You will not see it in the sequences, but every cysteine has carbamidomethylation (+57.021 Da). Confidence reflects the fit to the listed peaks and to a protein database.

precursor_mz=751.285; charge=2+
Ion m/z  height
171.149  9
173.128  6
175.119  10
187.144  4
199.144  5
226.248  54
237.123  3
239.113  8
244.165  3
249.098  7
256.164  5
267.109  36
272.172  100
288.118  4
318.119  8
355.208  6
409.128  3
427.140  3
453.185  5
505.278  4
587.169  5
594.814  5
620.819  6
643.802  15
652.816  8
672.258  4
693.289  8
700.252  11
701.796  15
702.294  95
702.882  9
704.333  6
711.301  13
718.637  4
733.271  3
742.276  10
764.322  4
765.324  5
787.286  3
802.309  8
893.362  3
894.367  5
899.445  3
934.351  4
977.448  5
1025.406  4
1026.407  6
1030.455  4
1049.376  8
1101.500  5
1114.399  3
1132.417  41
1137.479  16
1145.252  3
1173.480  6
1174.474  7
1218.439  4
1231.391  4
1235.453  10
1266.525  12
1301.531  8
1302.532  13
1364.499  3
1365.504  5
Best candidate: HECCISFDT[Phospho]PR [confident]
Modifications: phosphorylation on T9
Calculated monoisotopic mass: 1500.5527 Da
Intensity explained: 61%
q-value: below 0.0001
Order not fixed by the main ion series: none
Fragment matches: y1+ = 175.119, y2+ = 272.172, y3+ = 453.185, y6+ = 802.309, y9+ = 1235.453, y10+ = 1364.499, b2+ = 267.109, b3+ = 427.140, b4+ = 587.169, b5+ = 700.252, b6+ = 787.286, b7+ = 934.351, b8+ = 1049.376, y3-H3PO4+ = 355.208, y6-H3PO4+ = 704.333, y8-H3PO4+ = 977.448, y9-H3PO4+ = 1137.479, y9-NH3+ = 1218.439, y10-H3PO4+ = 1266.525, b2-H2O+ = 249.098, b3-H2O+ = 409.128, b9-H3PO4+ = 1132.417, a2+ = 239.113, a5+ = 672.258, parent-H3PO4++ = 702.294, parent-H2O++ = 742.276, y10+ isotope = 1365.504

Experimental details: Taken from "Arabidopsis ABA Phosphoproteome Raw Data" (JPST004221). Organism of origin: Arabidopsis thaliana. Sample conditions: strain: Col-0; genotype: wild type; material: root; treatment: abscisic acid (ABA); dose: 50 µM; time: 0 min; extract: phosphopeptide enrichment (HAMMOC). Digestion of the proteins employed trypsin. The instrument was Q Exactive, and the fragmentation method was HCD.